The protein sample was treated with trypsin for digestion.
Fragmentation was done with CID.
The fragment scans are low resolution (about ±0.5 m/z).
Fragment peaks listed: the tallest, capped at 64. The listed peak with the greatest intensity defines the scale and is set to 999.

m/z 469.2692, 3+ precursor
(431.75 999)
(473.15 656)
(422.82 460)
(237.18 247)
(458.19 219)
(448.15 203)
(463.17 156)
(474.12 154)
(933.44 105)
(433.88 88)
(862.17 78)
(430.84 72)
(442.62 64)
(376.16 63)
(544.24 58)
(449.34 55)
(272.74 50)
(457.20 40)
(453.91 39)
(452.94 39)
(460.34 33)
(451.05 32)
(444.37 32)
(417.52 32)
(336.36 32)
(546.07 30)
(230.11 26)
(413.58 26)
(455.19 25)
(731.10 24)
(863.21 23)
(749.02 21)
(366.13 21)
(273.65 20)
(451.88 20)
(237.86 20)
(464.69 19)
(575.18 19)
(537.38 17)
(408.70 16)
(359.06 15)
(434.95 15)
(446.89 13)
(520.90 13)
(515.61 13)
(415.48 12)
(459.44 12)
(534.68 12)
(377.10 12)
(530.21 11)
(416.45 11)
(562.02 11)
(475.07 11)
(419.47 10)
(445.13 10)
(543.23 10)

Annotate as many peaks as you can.
376.16,y1+
473.15,y2+
237.18,y2++
544.24,y3+
272.74,y3++
431.75,b6++
933.44,b7+
455.19,y2-H2O+
366.13,b5-H2O++
422.82,b6-H2O++
463.17,precursor-H2O+++
377.10,y1+ isotope

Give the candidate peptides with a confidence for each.
1. [TMT6plex]-EDTSSLAPK[TMT6plex] (high)

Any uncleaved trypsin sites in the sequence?
No site was missed.

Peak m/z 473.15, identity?
The signal at m/z 473.15 corresponds to y2+, namely the last 2 residues (PK), charge 1+.

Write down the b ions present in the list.
b6 and b7.

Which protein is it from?
Major facilitator superfamily domain-containing protein 4A (Mfsd4a, Q6PDC8), residues 269 to 277.